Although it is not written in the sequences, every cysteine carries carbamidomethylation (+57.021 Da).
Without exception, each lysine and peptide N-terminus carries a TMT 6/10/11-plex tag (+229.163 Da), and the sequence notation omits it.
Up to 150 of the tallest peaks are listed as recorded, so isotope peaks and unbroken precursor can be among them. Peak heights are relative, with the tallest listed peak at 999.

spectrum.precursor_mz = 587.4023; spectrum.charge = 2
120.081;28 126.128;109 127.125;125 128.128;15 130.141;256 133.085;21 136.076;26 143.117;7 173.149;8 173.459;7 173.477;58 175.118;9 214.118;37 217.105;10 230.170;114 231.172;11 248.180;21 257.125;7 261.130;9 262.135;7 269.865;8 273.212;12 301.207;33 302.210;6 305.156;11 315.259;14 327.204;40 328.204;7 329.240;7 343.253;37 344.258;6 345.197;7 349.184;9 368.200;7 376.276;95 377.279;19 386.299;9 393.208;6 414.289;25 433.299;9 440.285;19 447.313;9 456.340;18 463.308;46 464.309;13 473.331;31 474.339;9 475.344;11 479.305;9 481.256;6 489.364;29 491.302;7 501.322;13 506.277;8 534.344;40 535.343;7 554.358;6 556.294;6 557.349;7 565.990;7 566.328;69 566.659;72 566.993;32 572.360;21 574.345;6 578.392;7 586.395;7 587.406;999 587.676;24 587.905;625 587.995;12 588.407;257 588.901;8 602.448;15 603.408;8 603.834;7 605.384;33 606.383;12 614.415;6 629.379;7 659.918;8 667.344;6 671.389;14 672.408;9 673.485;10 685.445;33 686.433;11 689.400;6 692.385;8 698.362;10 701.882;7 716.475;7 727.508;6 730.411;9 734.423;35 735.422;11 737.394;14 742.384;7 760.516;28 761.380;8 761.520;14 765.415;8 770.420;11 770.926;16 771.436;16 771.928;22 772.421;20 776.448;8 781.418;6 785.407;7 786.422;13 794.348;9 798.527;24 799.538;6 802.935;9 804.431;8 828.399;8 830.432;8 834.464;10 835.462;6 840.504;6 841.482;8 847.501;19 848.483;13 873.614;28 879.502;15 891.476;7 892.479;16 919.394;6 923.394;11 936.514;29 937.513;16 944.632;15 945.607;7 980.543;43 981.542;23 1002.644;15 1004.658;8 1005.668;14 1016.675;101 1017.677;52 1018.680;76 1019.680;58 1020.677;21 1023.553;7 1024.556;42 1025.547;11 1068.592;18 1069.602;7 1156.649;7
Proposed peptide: ALSALLK, 0.99
Precursor error: +0.2 ppm
Share of listed intensity explained: 60%
Backbone bonds with an ion: 6 of 6
From protein: Uncharacterized protein (CHLRE_10g461000v5, A0A2K3DBV4)
Protein positions: 2994-3000
Organism: Chlamydomonas reinhardtii
Stretches of unproven order: none
Fragment assignments:
376.276	y1
489.364	y2
602.448	y3
673.485	y4
760.516	y5
873.614	y6
301.207	b1
414.289	b2
501.322	b3
572.360	b4
685.445	b5
798.527	b6
554.358	b4-H2O
273.212	a1
386.299	a2
473.331	a3
578.392	p-H2O²⁺
587.406	p²⁺
230.170	intact tag
126.128	tag reporter
127.125	tag reporter
128.128	tag reporter
130.141	tag reporter
231.172	intact tag isotope
302.210	b1 isotope
377.279	y1 isotope
587.905	p²⁺ isotope
588.407	p²⁺ 2nd isotope
761.520	y5 isotope
799.538	b6 isotope

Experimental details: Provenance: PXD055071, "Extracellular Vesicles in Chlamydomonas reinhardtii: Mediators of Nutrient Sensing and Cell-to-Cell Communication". Sample organism: Chlamydomonas reinhardtii. Sample conditions: material: extracellular vesicles from culture medium. Proteolytic enzyme: trypsin. Recorded with HCD fragmentation (instrument: Orbitrap Fusion).